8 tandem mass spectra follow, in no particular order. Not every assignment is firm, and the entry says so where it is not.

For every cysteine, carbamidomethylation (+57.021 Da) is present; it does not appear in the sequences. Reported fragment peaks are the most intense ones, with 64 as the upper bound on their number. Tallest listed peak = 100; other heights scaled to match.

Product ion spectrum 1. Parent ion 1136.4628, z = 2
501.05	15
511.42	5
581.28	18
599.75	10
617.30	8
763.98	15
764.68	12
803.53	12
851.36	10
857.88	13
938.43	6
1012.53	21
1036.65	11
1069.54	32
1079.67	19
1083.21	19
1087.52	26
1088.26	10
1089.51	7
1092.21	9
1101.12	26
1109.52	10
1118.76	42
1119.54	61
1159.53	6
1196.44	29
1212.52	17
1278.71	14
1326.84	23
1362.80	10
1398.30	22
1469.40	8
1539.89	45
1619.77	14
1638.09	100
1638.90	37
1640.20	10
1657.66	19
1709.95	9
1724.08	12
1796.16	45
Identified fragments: nothing assigned
First choice: unidentified

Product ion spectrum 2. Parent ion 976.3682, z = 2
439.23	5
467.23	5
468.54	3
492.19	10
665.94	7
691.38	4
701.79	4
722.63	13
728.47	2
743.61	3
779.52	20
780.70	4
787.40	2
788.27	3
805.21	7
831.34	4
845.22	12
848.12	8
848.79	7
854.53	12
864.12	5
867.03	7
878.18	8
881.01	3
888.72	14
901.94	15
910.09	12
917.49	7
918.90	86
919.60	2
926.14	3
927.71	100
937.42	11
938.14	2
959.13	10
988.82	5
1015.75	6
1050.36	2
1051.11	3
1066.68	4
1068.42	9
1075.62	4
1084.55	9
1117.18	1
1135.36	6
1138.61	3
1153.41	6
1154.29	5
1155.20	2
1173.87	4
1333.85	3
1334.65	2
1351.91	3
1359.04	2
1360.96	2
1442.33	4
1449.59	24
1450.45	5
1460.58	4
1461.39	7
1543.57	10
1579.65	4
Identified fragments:
492.19,y4
722.63,y6
779.52,y7
780.70,y7 13C
788.27,b8-H3PO4
917.49,b9-H3PO4
919.60,y9-H2O
927.71,precursor-H3PO4(2+)
937.42,y9
1066.68,y10
1068.42,b10-H2O
1075.62,b11-H3PO4
1153.41,y11
1154.29,y11 13C
1449.59,y13 or b15-H3PO4
1460.58,b14
First choice: ASSQES(ph)ESEASGETSEEK (prob. 65%); else ASSQESES(ph)EASGETSEEK (prob. 20%); else ASS(ph)QESESEASGETSEEK (prob. 10%); else AS(ph)SQESESEASGETSEEK (prob. 5%)
The site of the modification is ambiguous.

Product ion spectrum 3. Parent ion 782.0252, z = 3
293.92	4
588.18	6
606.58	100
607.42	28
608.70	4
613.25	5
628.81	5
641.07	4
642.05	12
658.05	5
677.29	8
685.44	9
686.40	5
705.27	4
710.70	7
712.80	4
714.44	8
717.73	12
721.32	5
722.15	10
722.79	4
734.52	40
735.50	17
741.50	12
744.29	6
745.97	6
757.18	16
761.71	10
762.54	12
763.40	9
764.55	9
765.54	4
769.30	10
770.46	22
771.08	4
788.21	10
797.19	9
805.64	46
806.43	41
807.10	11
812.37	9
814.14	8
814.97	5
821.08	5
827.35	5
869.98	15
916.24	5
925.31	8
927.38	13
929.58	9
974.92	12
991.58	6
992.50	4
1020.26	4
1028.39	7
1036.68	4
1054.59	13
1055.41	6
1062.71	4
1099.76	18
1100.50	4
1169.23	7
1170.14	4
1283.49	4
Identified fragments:
606.58,y6
607.42,y6 13C
642.05,b11(2+)
677.29,b12(2+)
710.70,y14(2+)
714.44,b7-H3PO4
734.52,y7
735.50,y7 13C
757.18,b15-H3PO4(2+)
761.71,b14-H2O(2+)
770.46,b14(2+)
797.19,b15-H2O(2+)
805.64,y8
812.37,b7
821.08,b16-H3PO4(2+)
991.58,y10
992.50,y10 13C
1054.59,b9
1055.41,b9 13C
1062.71,y11
1099.76,b21(2+)
First choice: TSNS(ph)QLTLEDIADAAQPSGAFK (prob. 45%); else TS(ph)NSQLTLEDIADAAQPSGAFK (prob. 35%); else T(ph)SNSQLTLEDIADAAQPSGAFK (prob. 10%); else TSNSQLT(ph)LEDIADAAQPSGAFK (prob. 5%)
The site of the modification is ambiguous.
Source protein: Beta-amylase 5 (BAM5, P25853)
Protein's organism: Arabidopsis thaliana

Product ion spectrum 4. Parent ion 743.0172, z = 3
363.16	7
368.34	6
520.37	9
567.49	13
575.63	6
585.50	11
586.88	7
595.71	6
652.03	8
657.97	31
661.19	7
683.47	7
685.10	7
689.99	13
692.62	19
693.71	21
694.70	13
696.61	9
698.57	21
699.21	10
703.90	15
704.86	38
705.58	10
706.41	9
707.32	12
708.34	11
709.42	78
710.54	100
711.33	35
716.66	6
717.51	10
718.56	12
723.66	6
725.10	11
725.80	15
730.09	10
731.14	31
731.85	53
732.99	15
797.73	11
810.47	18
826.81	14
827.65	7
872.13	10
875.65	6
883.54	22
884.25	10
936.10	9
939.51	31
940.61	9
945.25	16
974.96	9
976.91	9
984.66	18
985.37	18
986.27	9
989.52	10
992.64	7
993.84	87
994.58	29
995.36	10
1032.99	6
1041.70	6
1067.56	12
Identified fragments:
363.16,y3
567.49,y5
683.47,y13-H2O(2+)
692.62,y13(2+)
705.58,y19(3+)
709.42,b13(2+)
710.54,precursor-H3PO4(3+)
717.51,b14-H3PO4(2+)
797.73,y15(2+)
810.47,y7
883.54,b8-H2O
884.25,b17-H3PO4(2+)
939.51,y8
940.61,y8 13C
945.25,y17(2+)
993.84,y18(2+)
1067.56,y9
First choice: LKPQS(ph)PLGGTTQENEGFTDK (prob. 75%); else LKPQSPLGGTT(ph)QENEGFTDK (prob. 10%); else LKPQSPLGGT(ph)TQENEGFTDK (prob. 10%)
The site of the modification is ambiguous.
Source protein: Protein IQ-DOMAIN 2 (IQD2, Q93ZH7)
Protein's organism: Arabidopsis thaliana

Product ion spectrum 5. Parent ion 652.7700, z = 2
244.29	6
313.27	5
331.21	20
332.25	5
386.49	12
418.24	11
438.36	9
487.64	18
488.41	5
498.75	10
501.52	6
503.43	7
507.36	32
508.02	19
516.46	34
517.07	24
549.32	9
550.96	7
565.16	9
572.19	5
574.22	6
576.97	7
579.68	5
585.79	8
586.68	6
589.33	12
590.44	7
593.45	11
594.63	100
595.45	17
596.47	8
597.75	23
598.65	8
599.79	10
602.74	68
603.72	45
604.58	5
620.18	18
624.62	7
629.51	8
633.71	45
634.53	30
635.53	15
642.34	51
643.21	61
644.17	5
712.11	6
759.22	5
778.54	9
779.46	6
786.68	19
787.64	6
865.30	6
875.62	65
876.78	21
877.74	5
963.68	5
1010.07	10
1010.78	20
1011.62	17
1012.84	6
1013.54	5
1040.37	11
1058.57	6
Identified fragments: nothing assigned
First choice: unknown

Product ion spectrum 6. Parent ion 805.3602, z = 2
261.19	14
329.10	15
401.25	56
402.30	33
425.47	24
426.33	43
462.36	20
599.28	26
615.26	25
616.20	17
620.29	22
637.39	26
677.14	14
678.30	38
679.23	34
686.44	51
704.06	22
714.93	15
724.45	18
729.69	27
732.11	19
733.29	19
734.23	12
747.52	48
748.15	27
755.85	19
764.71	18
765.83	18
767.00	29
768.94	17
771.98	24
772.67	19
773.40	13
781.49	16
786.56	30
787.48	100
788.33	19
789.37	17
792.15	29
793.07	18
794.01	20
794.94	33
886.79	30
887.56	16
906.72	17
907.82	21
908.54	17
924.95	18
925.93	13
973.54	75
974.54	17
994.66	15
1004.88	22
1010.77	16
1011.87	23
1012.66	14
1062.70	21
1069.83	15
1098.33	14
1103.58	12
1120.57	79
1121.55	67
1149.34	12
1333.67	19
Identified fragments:
462.36,a4
599.28,y5
620.29,b5-NH3
637.39,b5
686.44,y6
724.45,b6
732.11,y13(2+)
781.49,y7-H2O
973.54,y9
974.54,y9 13C
1103.58,y10-NH3
1120.57,y10
1121.55,y10 13C
1333.67,y12
First choice: FENVFSSISSS(ph)PTK (prob. 85%); else FENVFSSISSSPT(ph)K (prob. 10%); else FENVFSSISS(ph)SPTK (prob. 5%)
The site of the modification is ambiguous.
PTMs: phosphorylation on S11
Calculated monoisotopic mass: 1608.7073 Da
Residues the ladder does not order: N3-V4, S7-I8, S10-K14

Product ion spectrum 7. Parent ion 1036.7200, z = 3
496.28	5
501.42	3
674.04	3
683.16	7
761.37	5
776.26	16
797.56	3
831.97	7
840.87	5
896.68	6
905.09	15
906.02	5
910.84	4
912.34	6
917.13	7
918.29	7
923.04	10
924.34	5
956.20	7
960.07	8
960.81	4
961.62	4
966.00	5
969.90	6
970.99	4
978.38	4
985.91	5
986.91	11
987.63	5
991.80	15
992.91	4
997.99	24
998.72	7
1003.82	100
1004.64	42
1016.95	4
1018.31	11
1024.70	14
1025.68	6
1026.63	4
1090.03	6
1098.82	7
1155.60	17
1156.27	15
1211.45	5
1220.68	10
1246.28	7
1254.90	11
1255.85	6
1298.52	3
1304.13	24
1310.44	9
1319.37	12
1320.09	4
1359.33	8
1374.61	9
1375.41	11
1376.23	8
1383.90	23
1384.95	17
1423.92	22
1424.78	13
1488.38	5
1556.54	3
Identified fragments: nothing assigned
First choice: unassigned

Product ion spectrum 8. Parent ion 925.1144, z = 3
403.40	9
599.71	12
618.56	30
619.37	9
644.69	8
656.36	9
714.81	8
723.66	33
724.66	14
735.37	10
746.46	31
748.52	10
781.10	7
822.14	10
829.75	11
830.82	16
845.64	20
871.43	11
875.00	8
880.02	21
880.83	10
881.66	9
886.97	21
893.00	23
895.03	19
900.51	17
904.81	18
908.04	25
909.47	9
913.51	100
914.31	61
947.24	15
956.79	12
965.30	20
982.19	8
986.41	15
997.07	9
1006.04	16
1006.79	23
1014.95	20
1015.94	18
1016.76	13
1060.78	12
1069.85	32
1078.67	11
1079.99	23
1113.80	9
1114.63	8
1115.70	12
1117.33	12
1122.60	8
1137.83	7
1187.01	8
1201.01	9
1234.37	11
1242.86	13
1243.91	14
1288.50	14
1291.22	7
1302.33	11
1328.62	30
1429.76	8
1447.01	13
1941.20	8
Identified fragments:
403.40,y3
618.56,y5
619.37,y5 13C
723.66,y14(2+) or b14-H3PO4(2+)
746.46,y6
829.75,b15(2+)
830.82,y16(2+)
845.64,y7
880.02,b16(2+)
965.30,b18(2+)
986.41,b8
1014.95,b19(2+)
1069.85,b20-H2O(2+)
1078.67,b20(2+)
1242.86,b23(2+)
1291.22,b24-H2O(2+)
1328.62,b11
First choice: RAFSES(ph)DIQTLGTGNTGLVQSQLDR (prob. 50%); else RAFS(ph)ESDIQTLGTGNTGLVQSQLDR (prob. 45%)
The site of the modification is ambiguous.

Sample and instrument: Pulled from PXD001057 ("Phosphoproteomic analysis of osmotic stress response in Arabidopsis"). The analysed material came from Arabidopsis thaliana. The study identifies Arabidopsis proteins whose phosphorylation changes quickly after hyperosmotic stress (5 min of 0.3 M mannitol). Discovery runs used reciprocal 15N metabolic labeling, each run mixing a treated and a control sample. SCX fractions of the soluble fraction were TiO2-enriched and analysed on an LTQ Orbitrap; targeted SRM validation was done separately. Seedlings grown in liquid culture 10 d with 14N or 15N nitrogen; mixed 1:1 (treated/control); soluble proteins methanol/chloroform precipitated, trypsin digested, SCX fractionated, TiO2 phosphopeptide enrichment, LC-MS/MS on LTQ Orbitrap. For these measurements the instrument was LTQ Orbitrap. Fragments were measured at unit resolution, so match them within 0.5 m/z.